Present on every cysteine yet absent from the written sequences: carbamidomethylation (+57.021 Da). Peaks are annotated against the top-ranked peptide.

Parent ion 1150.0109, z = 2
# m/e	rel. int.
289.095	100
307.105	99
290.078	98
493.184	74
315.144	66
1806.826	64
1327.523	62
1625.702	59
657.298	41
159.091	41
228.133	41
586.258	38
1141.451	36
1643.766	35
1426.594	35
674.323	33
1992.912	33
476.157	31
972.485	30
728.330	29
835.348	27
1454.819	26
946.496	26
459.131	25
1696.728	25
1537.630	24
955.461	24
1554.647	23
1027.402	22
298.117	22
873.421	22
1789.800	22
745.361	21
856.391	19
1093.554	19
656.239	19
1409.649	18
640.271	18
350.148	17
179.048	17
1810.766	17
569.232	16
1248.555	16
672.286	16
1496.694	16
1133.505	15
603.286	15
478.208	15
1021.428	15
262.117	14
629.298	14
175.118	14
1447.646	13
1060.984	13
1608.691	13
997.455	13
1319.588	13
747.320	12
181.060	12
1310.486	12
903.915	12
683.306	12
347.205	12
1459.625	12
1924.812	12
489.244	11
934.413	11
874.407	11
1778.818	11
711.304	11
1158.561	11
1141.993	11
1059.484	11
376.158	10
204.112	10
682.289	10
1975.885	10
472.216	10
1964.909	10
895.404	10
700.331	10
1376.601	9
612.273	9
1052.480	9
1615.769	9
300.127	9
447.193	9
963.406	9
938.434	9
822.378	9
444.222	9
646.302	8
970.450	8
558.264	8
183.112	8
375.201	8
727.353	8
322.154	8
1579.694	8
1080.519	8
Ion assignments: Imm-W at 159.091, y_1 at 179.048, b_3 at 228.133, int. FN at 262.117, y_2-H2O at 289.095, y_2-NH3 at 290.078, int. NNA at 300.127, y_2 at 307.105, int. WQ at 315.144, int. YW-CO at 322.154, a_4 at 347.205, int. YW at 350.148, b_4 at 375.201, int. FNN at 376.158, int. FNNA at 447.193, b_5-NH3 at 472.216, y_3-NH3 at 476.157, int. YWQ at 478.208, b_5 at 489.244, y_3 at 493.184, b_6-NH3 at 586.258, b_6 at 603.286, b_7-NH3 at 657.298, b_7 at 674.323, b_8-H2O at 727.353, b_8-NH3 at 728.330, b_8 at 745.361, b_15^2 at 822.378, b_9-NH3 at 856.391, b_9 at 873.421, b_16-NH3^2 at 895.404, b_16^2 at 903.915, b_10-NH3 at 955.461, b_10 at 972.485, y_7 at 1027.402, b_18-NH3^2 at 1052.480, b_18^2 at 1060.984, y_8 at 1141.451, b_11 at 1158.561, y_9 at 1327.523, y_10 at 1426.594, b_14 at 1496.694, y_11-NH3 at 1537.630, y_11 at 1554.647, a_15 at 1615.769, y_12 at 1625.702, b_15 at 1643.766, y_13 at 1696.728, b_16-NH3 at 1789.800, b_16 at 1806.826, y_14 at 1810.766, y_15 at 1924.812, a_17 at 1964.909, b_17-NH3 at 1975.885, b_17 at 1992.912
Ranked matches:
* AGVFNNAAQVWNHSFYWQC | very high
Chemical formula: C106H139N29O28S
Calculated monoisotopic mass: 2298.0065 Da
Precursor error: +0.3 ppm
Intensity explained: 72%
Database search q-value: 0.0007
Peptide ends: one end was not made by the enzyme

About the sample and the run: Protease for the digest: trypsin. Precursors were fragmented using HCD; instrument: Q Exactive.